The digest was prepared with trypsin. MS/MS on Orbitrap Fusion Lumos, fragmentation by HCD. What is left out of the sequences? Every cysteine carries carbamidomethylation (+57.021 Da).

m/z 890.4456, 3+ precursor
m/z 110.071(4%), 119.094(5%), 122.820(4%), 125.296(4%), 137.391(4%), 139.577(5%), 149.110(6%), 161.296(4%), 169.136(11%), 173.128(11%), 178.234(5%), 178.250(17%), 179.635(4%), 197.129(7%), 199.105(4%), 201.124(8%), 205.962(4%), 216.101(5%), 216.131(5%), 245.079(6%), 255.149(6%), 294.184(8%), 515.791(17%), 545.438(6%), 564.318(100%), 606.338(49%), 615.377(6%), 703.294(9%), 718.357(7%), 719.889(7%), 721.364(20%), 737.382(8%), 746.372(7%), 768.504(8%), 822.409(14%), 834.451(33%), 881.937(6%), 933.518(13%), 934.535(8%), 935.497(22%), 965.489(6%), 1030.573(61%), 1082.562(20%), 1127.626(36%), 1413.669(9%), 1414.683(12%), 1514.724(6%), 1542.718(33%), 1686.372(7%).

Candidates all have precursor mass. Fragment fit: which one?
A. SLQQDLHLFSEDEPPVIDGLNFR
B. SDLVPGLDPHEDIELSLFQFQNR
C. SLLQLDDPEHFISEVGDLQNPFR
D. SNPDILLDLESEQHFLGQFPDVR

Answer: A
b and y ions that find a matching peak: 14 for A, 0 for B, 1 for C and 0 for D.

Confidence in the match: near certain
Annotated peaks: 606.338 = y5, 721.364 = y6, 834.451 = y7, 933.518 = y8, 1030.573 = y9, 515.791 = y9++, 1127.626 = y10, 564.318 = y10++, 201.124 = b2, 822.409 = b7, 935.497 = b8, 1082.562 = b9, 1413.669 = b12, 1542.718 = b13, 173.128 = a2, 1514.724 = a13, 169.136 = internal PV-CO, 197.129 = internal PV, 245.079 = internal ED, 294.184 = internal PPV, 110.071 = imm H, 1414.683 = b12 isotope